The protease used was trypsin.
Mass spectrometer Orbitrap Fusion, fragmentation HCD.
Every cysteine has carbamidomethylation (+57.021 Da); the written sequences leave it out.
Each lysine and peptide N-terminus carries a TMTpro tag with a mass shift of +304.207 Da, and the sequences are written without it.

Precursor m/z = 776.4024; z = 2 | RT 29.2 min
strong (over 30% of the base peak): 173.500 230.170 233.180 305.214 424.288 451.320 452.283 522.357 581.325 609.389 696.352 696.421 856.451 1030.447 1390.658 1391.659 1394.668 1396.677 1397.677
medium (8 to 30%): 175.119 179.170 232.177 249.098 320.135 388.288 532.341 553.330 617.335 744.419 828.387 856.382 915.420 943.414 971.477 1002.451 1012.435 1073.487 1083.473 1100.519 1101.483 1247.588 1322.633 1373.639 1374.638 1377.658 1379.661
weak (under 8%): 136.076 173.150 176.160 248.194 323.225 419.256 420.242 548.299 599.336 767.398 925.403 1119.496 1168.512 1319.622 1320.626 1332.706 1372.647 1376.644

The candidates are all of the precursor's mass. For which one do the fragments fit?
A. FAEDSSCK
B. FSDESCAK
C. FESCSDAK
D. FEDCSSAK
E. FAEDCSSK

Option D. Compare the matched b and y ions: 5 for A, 6 for B, 10 for C, 14 for D and 5 for E.

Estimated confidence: almost certain, 99%
Fragment assignments: 305.214 (cleaved tag); 424.288 (a1); 451.320 (y1); 452.283 (b1); 522.357 (y2); 553.330 (a2); 581.325 (b2); 609.389 (y3); 696.352 (b3); 696.421 (y4); 767.398 (prec-H2O^2); 828.387 (a4); 856.382 (b4); 856.451 (y5); 915.420 (a5); 925.403 (b5-H2O); 943.414 (b5); 971.477 (y6); 1002.451 (a6); 1012.435 (b6-H2O); 1030.447 (b6); 1073.487 (a7); 1083.473 (b7-H2O); 1100.519 (y7); 1101.483 (b7)